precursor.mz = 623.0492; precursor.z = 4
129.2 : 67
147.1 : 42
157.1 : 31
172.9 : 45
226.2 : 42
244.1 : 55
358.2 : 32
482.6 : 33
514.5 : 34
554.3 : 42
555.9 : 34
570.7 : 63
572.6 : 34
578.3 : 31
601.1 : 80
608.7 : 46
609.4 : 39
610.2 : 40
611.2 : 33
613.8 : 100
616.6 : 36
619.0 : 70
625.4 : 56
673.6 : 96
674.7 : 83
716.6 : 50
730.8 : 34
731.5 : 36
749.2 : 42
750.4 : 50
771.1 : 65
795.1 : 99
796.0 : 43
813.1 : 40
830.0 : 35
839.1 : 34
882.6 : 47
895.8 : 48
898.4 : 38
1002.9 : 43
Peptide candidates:
1) TREGN[Deamidated]DLYHEMIESNVNKNPK (30%)
2) TREGNDLYHEMIESNVN[Deamidated]KNPK (20%)
3) TREGNDLYHEMIESN[Deamidated]VNKNPK (10%)
The site of the modification is ambiguous.
Precursor neutral mass: 2488.168 Da
Peak identities (best match):
129.2 : 67 ?
147.1 : 42 y1
157.1 : 31 ?
172.9 : 45 ?
226.2 : 42 ?
244.1 : 55 y2
358.2 : 32 y3
482.6 : 33 ?
514.5 : 34 ?
554.3 : 42 ?
555.9 : 34 ?
570.7 : 63 ?
572.6 : 34 ?
578.3 : 31 ?
601.1 : 80 ?
608.7 : 46 b10^2
609.4 : 39 ?
610.2 : 40 ?
611.2 : 33 ?
613.8 : 100 ?
616.6 : 36 ?
619.0 : 70 ?
625.4 : 56 ?
673.6 : 96 ?
674.7 : 83 ?
716.6 : 50 ?
730.8 : 34 b12^2
731.5 : 36 ?
749.2 : 42 ?
750.4 : 50 ?
771.1 : 65 ?
795.1 : 99 ?
796.0 : 43 ?
813.1 : 40 ?
830.0 : 35 ?
839.1 : 34 b14^2
882.6 : 47 ?
895.8 : 48 b15^2
898.4 : 38 ?
1002.9 : 43 b17^2

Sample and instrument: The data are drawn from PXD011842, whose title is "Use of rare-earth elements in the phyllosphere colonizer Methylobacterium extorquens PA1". The biological source of the sample is Methylorubrum extorquens PA1. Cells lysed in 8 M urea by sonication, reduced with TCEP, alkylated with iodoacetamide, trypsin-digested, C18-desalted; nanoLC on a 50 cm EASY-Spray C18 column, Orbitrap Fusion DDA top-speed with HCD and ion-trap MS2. Sample details: strain: PA1; material: bacterial cells. Protein cleavage by trypsin. Spectra from Orbitrap Fusion, fragmentation method HCD. Fragments were measured at unit resolution, so match them within 0.5 m/z.